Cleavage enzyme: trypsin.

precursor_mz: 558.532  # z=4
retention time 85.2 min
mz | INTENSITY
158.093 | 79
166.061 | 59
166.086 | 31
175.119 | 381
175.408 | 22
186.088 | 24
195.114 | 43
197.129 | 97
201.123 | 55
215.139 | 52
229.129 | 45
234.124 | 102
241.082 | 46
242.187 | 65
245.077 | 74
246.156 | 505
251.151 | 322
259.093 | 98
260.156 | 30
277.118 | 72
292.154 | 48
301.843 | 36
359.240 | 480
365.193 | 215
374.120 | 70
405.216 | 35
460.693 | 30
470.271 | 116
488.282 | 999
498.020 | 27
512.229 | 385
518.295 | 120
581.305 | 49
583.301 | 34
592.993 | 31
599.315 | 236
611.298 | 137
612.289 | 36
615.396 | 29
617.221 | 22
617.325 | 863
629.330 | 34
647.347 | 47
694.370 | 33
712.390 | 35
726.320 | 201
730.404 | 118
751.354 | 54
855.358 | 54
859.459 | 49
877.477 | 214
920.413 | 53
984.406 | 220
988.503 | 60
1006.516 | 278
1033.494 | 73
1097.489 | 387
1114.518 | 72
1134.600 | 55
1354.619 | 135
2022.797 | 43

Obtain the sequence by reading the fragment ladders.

The neutral mass of the precursor (m/z 558.532, 4+) is 2230.099 Da.

y series, reading in from the C-terminus, initial value water plus a proton (19.018):
y1 175.119: +156.101 = R
y2 246.156: +71.037 = A
y3 359.240: +113.084 = L/I
y4 488.282: +129.042 = E
y5 617.325: +129.043 = E
y6 730.404: +113.079 = L/I
y7 877.477: +147.073 = F
y8 1006.516: +129.039 = E
y9 1134.600: +128.084 = K
Intact peptide (MH+) less the final y ion: 1096.51 = residues left unassigned

Take a proton (1.007) as the start and read the b series from the N-terminus:
b2 251.151: +250.144 = a gap that could be H + L/I
b3 365.193: +114.042 = N
b4 512.229: +147.036 = M(+15.99)
b5 611.298: +99.069 = V
b6 726.320: +115.022 = D
b7 855.358: +129.038 = E
b8 984.406: +129.048 = E
b9 1097.489: +113.083 = L/I
b11 1354.619: +257.130 = a gap that could be A + W, or E + K, or R + T

That gives (250.144 Da)NM(ox)VDEELKEFLEELAR; these steps do not settle the rest. L stands for leucine or isoleucine, which have the same mass.

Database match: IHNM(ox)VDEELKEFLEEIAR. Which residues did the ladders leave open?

250.144: IH, 250.143 by calculation
Peptide mass: 2230.094 Da (calculated).

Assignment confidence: 99%
Peak annotations: 175.119 (y(1)), 246.156 (y(2)), 359.240 (y(3)), 488.282 (y(4)), 617.325 (y(5)), 730.404 (y(6)), 877.477 (y(7)), 1006.516 (y(8)), 1134.600 (y(9)), 251.151 (b(2)), 365.193 (b(3)), 512.229 (b(4)), 611.298 (b(5)), 726.320 (b(6)), 855.358 (b(7)), 984.406 (b(8)), 1097.489 (b(9)), 1354.619 (b(11)), 751.354 (b(12) 2+), 158.093 (y(1)-NH3), 229.129 (y(2)-NH3), 470.271 (y(4)-H2O), 599.315 (y(5)-H2O), 712.390 (y(6)-H2O), 859.459 (y(7)-H2O), 988.503 (y(8)-H2O), 920.413 (b(8)-CH4SO), 1033.494 (b(9)-CH4SO), 583.301 (a(5)), 241.082 (internal-EE-H2O), 242.187 (internal-LK), 245.077 (internal-DE), 259.093 (internal-EE), 277.118 (internal-EF), 374.120 (internal-DEE), 405.216 (internal-KEF), 518.295 (internal-LKEF)